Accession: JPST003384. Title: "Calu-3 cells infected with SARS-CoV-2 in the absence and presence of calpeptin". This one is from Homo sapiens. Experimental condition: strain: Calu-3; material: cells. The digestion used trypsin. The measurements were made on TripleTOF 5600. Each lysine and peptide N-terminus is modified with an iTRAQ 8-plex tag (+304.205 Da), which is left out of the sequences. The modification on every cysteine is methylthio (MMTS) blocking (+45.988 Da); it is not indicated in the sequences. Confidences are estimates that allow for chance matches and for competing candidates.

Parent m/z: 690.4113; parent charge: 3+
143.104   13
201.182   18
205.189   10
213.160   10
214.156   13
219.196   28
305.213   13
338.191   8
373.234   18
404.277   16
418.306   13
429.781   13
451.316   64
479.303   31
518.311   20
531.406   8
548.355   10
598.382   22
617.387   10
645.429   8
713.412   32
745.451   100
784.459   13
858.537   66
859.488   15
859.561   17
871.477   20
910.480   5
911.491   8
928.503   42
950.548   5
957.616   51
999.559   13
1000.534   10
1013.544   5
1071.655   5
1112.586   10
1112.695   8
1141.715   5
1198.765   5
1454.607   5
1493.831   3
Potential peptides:
1) VNVAGLVLAGSADFK	almost certain, 99%
Calculated mass: 2068.2142 Da
Mass error: -1.0 ppm
Bonds covered: 12 of 14
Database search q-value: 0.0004
Protein match: Eukaryotic peptide chain release factor subunit 1 (ETF1, P62495)
Organism: Homo sapiens
Precursor neutral mass: 2068.212 Da
Ion assignments:
213.160  internal-LV
305.213  cleaved tag
404.277  b1+
451.316  y1+
598.382  y2+
617.387  b3+
713.412  y3+
745.451  b5+
784.459  y4+
858.537  b6+
871.477  y5+
910.480  y6-H2O+
911.491  y6-NH3+
928.503  y6+
957.616  b7+
999.559  y7+
1141.715  b9+
1198.765  b10+